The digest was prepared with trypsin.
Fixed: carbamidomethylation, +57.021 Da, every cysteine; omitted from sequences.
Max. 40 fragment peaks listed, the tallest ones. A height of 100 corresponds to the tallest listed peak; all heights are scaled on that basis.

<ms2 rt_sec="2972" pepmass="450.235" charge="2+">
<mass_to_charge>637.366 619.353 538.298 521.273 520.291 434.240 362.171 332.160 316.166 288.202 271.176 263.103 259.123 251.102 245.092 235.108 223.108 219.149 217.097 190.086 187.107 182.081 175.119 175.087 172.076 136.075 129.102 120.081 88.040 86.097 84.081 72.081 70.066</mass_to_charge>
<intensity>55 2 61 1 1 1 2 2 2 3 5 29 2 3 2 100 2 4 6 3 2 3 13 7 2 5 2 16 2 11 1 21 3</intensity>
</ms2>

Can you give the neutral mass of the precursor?
With 1.00728 as the proton mass, (m/z − 1.00728) × 2 = 898.455 Da.

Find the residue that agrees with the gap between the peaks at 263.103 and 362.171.
Taking the difference yields 99.068, in agreement with valine (V), residue mass 99.068.

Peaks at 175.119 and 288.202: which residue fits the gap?
The gap amounts to 113.083; the matching residue is leucine or isoleucine (L/I) at residue mass 113.084.

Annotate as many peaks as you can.
72.081 (imm. V), 86.097 (imm. L/I), 88.040 (a(1)), 120.081 (imm. F), 136.075 (imm. Y), 175.119 (y(1)), 187.107 (int VS), 223.108 (int SY-CO), 235.108 (a(2)), 245.092 (b(2)-H2O), 251.102 (int SY), 263.103 (b(2)), 271.176 (y(2)-NH3), 288.202 (y(2)), 362.171 (b(3)), 434.240 (y(3)-NH3), 520.291 (y(4)-H2O), 521.273 (y(4)-NH3), 538.298 (y(4)), 619.353 (y(5)-H2O), 637.366 (y(5))

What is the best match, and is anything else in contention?
DFVSYIR
Certainty: fairly confident, 95%
Not ruled out: none